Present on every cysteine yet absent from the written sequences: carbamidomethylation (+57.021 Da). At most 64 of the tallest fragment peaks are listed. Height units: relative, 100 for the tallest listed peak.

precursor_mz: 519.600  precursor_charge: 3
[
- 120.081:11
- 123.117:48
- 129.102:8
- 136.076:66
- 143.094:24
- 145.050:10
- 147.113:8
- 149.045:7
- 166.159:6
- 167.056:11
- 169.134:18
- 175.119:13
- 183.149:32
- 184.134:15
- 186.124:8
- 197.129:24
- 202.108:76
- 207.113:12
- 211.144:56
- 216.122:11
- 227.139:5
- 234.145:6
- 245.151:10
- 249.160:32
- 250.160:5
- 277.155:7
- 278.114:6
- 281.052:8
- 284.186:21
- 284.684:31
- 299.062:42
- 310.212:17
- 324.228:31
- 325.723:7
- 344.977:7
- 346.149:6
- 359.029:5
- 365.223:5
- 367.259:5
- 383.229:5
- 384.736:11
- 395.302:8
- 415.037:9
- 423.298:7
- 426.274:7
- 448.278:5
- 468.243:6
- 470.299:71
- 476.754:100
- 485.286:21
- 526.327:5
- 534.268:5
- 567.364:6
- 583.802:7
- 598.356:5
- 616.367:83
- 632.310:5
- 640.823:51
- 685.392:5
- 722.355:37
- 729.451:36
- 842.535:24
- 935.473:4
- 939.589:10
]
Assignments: {"y1 +R": 175.119, "y7++": 476.754, "y8++ +D": 534.268, "y9++ +V": 583.802, "y10++ +N": 640.823, "y11++ +Y": 722.355, "b2 +IY": 277.155, "y7-NH3": 935.473, "y7-NH3++": 468.243, "y10-NH3++": 632.310, "a2": 249.160, "imm F": 120.081, "imm Y": 136.076}
Assignment: IYNVDPFRETFR
Est. probability: 0.99
Modified residues: none
Chemical formula: C72H105N19O20
Monoisotopic mass: 1555.7783 Da
Matched intensity: 27%
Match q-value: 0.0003
Source protein: WD repeat domain phosphoinositide-interacting protein 3 (Esi_0515_0001, D7G3N5)
Location: 36-47
Taxon: Ectocarpus siliculosus
Probably co-isolated: VPLLPATLSK (2+), giving y1 147.113, b2 197.129, y2 234.145, b3 310.212, b4 423.298, y4 448.278, y6 616.367, y7 729.451, y8 842.535, y9 939.589

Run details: In terms of species, the sample is from Ectocarpus siliculosus. Sample details: strain: Ec32; material: histones from isolated nuclei; extract: acid-extracted histones, SDS-PAGE gel band, protease digest. Digested with trypsin. Data were collected with HCD fragmentation on Q Exactive HF-X.